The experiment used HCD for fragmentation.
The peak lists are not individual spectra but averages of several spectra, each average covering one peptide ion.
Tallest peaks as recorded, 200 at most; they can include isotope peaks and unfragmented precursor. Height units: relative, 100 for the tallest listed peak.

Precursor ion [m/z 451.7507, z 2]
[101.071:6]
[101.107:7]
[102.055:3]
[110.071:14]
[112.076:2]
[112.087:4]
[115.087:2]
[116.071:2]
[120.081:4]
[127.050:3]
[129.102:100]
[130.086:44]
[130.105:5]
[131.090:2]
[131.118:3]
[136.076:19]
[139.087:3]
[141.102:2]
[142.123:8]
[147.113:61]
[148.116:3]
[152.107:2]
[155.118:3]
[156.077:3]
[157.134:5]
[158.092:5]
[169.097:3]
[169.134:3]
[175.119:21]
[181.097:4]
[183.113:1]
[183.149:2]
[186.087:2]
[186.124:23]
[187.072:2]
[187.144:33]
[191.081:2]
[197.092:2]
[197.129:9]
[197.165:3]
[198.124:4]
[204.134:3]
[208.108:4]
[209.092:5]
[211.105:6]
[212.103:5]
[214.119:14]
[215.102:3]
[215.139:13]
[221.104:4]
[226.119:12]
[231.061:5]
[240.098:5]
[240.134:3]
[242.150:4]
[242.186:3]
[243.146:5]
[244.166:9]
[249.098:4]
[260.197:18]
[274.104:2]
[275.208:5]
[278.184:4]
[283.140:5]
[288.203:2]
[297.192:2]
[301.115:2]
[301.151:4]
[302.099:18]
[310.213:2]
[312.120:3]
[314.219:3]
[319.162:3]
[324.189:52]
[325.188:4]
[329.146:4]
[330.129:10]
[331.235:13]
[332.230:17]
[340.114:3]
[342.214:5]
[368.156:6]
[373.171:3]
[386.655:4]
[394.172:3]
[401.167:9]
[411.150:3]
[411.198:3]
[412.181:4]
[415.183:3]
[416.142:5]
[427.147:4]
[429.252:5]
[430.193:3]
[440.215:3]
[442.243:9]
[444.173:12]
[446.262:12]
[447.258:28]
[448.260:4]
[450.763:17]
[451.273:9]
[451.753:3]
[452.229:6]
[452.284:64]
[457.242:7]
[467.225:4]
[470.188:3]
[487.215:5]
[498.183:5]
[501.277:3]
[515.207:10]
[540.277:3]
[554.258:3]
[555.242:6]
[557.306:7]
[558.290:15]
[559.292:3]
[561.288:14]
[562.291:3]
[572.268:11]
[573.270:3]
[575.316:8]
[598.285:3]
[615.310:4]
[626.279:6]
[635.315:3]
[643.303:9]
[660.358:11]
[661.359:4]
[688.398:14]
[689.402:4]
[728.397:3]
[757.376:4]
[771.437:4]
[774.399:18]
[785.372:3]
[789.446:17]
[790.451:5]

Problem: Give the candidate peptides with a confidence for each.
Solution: KNVDDALK [99%]

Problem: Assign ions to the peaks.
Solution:
y1: 147.113
y2: 260.197
y3: 331.235
y4: 446.262
y5: 561.288
y6: 660.358
y7: 774.399
b2: 243.146
b3: 342.214
b4: 457.242
b5: 572.268
b6: 643.303
y1-H2O: 129.102
y1-NH3: 130.086
y2-H2O: 242.186
y7-NH3: 757.376
b2-NH3: 226.119
b3-NH3: 325.188
b4-NH3: 440.215
b5-H2O: 554.258
b5-NH3: 555.242
b6-NH3: 626.279
a1: 101.107
a3: 314.219
a4: 429.252
a6: 615.310
precursor++: 451.753
int. DDA: 302.099
int. NVD: 329.146
int. VDD: 330.129
int. VDDA: 401.167
int. DDAL: 415.183
int. NVDD: 444.173
y1-H2O isotope: 130.105
y1-NH3 isotope: 131.090
y1 isotope: 148.116
y5 isotope: 562.291
b5 isotope: 573.270
y6 isotope: 661.359

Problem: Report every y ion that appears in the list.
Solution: y1, y2, y3, y4, y5, y6 and y7.

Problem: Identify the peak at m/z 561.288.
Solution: What appears at m/z 561.288 is y5, namely the last 5 residues (DDALK), charge 1+.